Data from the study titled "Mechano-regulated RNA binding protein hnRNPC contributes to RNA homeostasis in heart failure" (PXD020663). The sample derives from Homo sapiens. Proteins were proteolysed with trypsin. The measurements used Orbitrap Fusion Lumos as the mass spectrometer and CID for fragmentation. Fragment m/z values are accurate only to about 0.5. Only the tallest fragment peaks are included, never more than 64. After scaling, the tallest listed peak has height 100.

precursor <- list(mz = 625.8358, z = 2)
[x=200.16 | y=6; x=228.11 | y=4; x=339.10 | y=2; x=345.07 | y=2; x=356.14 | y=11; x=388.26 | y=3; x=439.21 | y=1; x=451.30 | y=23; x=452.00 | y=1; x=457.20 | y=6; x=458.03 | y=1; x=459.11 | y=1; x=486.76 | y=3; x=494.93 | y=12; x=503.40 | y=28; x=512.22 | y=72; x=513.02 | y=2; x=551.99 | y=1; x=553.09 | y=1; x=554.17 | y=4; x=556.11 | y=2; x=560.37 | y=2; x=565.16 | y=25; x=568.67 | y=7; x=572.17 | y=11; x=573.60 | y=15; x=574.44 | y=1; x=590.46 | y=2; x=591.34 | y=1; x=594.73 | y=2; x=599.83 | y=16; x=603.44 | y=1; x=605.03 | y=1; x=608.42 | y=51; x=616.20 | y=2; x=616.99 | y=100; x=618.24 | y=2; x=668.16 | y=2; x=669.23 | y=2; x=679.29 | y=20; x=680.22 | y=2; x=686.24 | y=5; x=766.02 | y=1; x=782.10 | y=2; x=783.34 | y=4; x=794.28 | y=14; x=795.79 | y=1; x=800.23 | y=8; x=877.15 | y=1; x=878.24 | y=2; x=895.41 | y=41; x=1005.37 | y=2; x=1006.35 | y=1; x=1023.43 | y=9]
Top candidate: NIQTDNNK(tmtpro)
Estimated probability: 0.99
Modified residues: a TMTpro tag on K8
Elemental formula: C45[13C]7H88N14[15N]2O19
Monoisotopic mass: 1249.6587 Da
Share of listed intensity explained: 74%
Cleavages seen: 7 of 7
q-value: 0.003
Source protein: Plakophilin-2 (PKP2, Q99959)
Position in protein: 636-643
Protein's organism: Homo sapiens
Observed mass: 1249.657 Da
Residues the ladder does not order: none
Peaks accounted for: 451.30: y1, 565.16: y2, 679.29: y3, 794.28: y4, 895.41: y5, 1023.43: y6, 512.22: y6(2+), 568.67: y7(2+), 228.11: b2, 356.14: b3, 457.20: b4, 572.17: b5, 686.24: b6, 800.23: b7, 503.40: y6-H2O(2+), 554.17: b5-H2O, 783.34: b7-NH3, 200.16: a2, 616.99: prec-H2O(2+), 458.03: b4 isotope, 680.22: y3 isotope